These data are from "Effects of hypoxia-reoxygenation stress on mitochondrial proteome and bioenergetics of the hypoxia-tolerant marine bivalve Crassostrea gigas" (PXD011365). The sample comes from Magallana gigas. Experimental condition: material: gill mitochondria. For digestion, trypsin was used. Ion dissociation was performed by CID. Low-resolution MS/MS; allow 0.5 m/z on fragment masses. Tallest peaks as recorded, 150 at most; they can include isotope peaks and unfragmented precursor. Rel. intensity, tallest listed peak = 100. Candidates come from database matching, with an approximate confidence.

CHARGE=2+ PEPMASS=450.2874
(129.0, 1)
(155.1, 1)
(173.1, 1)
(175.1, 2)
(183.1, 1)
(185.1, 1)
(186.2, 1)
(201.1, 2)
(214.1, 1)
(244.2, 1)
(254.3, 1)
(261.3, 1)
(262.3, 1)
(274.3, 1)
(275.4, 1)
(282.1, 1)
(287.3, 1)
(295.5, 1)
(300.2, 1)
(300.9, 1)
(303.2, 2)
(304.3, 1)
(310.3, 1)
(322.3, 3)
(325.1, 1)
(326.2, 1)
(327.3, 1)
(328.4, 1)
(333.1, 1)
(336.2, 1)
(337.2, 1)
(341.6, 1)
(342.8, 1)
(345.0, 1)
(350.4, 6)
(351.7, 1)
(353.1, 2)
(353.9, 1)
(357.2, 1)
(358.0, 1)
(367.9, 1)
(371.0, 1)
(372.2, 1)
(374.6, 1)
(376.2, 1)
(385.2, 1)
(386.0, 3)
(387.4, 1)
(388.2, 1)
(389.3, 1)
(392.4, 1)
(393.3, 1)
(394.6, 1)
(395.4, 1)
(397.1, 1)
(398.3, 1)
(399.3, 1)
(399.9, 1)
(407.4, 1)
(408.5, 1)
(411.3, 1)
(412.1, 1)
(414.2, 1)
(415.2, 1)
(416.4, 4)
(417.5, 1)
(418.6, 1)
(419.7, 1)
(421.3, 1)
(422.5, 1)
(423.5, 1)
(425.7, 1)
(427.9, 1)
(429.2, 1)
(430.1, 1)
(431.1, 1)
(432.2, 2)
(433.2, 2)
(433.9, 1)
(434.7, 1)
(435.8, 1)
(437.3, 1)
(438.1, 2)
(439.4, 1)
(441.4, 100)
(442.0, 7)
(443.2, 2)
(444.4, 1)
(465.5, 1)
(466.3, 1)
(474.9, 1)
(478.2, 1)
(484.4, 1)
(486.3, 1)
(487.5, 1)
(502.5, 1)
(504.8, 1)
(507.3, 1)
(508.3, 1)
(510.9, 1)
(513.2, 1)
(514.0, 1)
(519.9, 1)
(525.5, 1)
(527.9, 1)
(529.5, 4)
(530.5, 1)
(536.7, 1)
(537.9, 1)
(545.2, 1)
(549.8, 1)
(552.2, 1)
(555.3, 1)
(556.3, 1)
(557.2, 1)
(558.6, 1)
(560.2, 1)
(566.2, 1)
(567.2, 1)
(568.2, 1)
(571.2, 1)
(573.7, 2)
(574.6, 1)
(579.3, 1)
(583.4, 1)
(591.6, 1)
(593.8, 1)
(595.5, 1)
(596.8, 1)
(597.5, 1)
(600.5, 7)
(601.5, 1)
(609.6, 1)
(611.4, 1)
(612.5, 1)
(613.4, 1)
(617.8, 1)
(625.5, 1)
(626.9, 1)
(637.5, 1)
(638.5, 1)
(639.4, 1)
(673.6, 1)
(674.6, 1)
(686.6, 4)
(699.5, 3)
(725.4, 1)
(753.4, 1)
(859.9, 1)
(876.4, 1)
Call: EAVALLKR 99%
Chemical formula: C40H74N12O11 | Precursor error: +0.3 ppm | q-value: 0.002 | Precursor neutral mass: 898.560 Da | Stretches of unproven order: K7-R8
Fragment matches: y(2) at 303.2, y(3) at 416.4, y(4) at 529.5, y(5) at 600.5, y(6) at 699.5, y(6)++ at 350.4, y(7)++ at 386.0, precursor-H2O++ at 441.4, y(3) 13C at 417.5, y(4) 13C at 530.5, y(5) 13C at 601.5